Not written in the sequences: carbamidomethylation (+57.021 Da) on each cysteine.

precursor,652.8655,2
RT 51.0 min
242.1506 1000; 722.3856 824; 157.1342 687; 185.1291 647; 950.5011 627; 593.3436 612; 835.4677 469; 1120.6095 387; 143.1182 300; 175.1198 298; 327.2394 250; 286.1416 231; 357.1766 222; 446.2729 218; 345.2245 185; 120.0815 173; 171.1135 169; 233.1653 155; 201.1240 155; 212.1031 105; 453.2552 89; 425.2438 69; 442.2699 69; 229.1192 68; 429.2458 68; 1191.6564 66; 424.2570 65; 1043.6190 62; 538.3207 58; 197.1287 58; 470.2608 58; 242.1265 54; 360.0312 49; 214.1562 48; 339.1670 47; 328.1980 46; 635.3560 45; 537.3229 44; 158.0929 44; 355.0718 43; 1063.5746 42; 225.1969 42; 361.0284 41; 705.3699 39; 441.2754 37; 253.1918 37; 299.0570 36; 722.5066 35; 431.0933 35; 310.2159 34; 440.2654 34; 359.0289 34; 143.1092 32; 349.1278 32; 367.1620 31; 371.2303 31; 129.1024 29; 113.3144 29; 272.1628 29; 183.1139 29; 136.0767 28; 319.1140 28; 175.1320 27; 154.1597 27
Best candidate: LAGLDIEFTGLR
Confidence in the match: 99%
Runners-up: none found
Molecular formula: C59H97N15O18; Precursor mass error: +2.2 ppm; Bonds covered: 10 of 11; Protein match: Poly(A)-specific ribonuclease PNLDC1 (PNLDC1, Q8NA58); Species: Homo sapiens
Peak identities: 120.0815 (imm F), 143.1182 (internal GL-28), 157.1342 (a2), 158.0929 (y1-17), 171.1135 (internal GL), 175.1198 (y1), 185.1291 (b2), 201.1240 (internal LD-28), 214.1562 (a3), 229.1192 (internal LD), 242.1506 (b3), 272.1628 (internal TGL), 286.1416 (internal GLD), 328.1980 (y3-17), 345.2245 (y3), 357.1766 (internal AGLD), 429.2458 (y4-17), 442.2699 (a5), 446.2729 (y4), 470.2608 (b5), 593.3436 (y5), 705.3699 (y6-17), 722.3856 (y6), 835.4677 (y7), 950.5011 (y8), 1063.5746 (y9), 1120.6095 (y10), 1191.6564 (y11)

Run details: Organism: Homo sapiens. Tandem mass spectra were obtained by HCD.